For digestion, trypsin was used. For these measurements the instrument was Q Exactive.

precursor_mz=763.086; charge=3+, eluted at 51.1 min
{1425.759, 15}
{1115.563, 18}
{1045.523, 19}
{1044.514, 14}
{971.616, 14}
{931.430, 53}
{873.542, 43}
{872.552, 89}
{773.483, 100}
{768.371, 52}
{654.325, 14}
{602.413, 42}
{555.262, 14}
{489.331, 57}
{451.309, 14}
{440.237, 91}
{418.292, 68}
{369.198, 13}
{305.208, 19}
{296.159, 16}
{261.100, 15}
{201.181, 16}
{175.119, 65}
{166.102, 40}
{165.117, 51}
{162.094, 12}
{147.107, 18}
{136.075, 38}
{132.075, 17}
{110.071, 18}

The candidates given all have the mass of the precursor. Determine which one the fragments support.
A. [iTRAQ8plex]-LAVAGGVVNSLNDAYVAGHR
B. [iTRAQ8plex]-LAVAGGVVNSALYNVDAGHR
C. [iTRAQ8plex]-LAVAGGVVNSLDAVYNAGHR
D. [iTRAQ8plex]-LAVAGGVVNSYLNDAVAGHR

B: [iTRAQ8plex]-LAVAGGVVNSALYNVDAGHR.

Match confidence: secure
Peak labels:
| m/z | ion |
|---|---|
| 175.119 | y1 +R |
| 369.198 | y3 +GH |
| 440.237 | y4 +A |
| 555.262 | y5 +D |
| 654.325 | y6 +V |
| 768.371 | y7 +N |
| 931.430 | y8 +Y |
| 1044.514 | y9 +L |
| 1115.563 | y10 +A |
| 418.292 | b1 +[iTRAQ8plex]-L |
| 489.331 | b2 +A |
| 773.483 | b6 |
| 872.552 | b7 +V |
| 971.616 | b8 +V |
| 110.071 | imm(H) |
| 136.075 | imm(Y) |